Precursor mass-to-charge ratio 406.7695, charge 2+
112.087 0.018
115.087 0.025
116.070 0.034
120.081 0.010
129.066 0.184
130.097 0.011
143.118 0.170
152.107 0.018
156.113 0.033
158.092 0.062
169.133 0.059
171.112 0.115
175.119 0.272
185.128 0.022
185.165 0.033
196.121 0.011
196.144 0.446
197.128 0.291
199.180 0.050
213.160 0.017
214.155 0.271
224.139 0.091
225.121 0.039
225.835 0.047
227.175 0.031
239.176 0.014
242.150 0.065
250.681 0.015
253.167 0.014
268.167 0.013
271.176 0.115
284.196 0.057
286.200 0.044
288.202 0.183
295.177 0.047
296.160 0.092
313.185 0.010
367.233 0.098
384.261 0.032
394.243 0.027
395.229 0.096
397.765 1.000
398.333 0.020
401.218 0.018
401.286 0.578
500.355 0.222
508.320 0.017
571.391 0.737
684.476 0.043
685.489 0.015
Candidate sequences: {"QIAVILR": "firm"}
PTMs: none; Chemical formula: C37H69N11O9; Matched intensity: 77%; Backbone bonds with an ion: 6 of 6; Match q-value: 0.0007; Source protein: AT-rich interactive domain-containing protein 2 (ARID2, Q68CP9); Observed mass: 811.524 Da; Specificity: one end was not made by the enzyme; Residues whose order the peaks leave open: none
Annotated peaks: 112.087 = Imm-R-NH3 | 143.118 = AV-CO internal | 158.092 = y1-NH3 | 171.112 = AV internal | 175.119 = y1 | 185.128 = IA internal | 185.165 = VI-CO internal | 199.180 = IL-CO internal | 213.160 = VI internal | 214.155 = a2 | 224.139 = b2-H2O | 225.121 = b2-NH3 | 227.175 = IL internal | 242.150 = b2 | 250.681 = y4++ | 271.176 = y2-NH3 | 284.196 = IAV internal | 286.200 = y5++ | 288.202 = y2 | 295.177 = b3-H2O | 296.160 = b3-NH3 | 313.185 = b3 | 384.261 = y3-NH3 | 394.243 = b4-H2O | 395.229 = b4-NH3 | 397.765 = precursor-H2O++ | 401.286 = y3 | 500.355 = y4 | 571.391 = y5 | 684.476 = y6

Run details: Source species: Homo sapiens. Sample details: strain: Expi293F; material: purified recombinant PBAF complex bound to acetylated nucleosome; treatment: DSS cross-linking with ADP-BeF3. The proteins had been digested by trypsin. Data were collected with HCD fragmentation on Q Exactive.